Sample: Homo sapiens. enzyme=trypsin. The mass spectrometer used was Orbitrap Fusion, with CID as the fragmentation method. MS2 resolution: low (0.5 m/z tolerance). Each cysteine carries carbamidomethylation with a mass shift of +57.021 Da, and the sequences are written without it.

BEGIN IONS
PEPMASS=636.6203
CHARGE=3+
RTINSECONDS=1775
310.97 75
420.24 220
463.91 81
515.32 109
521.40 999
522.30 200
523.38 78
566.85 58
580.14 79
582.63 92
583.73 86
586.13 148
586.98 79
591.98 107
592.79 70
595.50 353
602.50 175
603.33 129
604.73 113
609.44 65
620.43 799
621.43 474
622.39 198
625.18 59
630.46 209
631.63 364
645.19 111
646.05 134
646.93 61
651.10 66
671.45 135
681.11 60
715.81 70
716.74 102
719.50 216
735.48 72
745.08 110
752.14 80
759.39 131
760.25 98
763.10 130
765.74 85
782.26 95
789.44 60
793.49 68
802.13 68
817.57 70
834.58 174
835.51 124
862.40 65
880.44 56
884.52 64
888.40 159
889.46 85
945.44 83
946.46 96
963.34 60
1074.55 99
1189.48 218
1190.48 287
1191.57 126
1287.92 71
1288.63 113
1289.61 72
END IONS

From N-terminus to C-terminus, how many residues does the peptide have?
The peptide is 18 residues long.

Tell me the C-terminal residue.
Arginine, R.

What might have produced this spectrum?
* GAKEEDEEGEDVVTSTGR	99%

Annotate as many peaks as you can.
y4: 420.24
y5: 521.40
y6: 620.43
y6++: 310.97
y7: 719.50
y8: 834.58
b5: 515.32
b6: 630.46
b7: 759.39
b8: 888.40
b9: 945.44
b10: 1074.55
b11: 1189.48
b11++: 595.50
b12: 1288.63
b12++: 645.19
b14++: 745.08
y5 isotope: 522.30
b8 isotope: 889.46
b12 isotope: 1289.61

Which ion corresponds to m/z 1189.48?
Ion: b11. m/z: 1189.48. Corresponds to the first 11 residues (GAKEEDEEGED), charge 1+.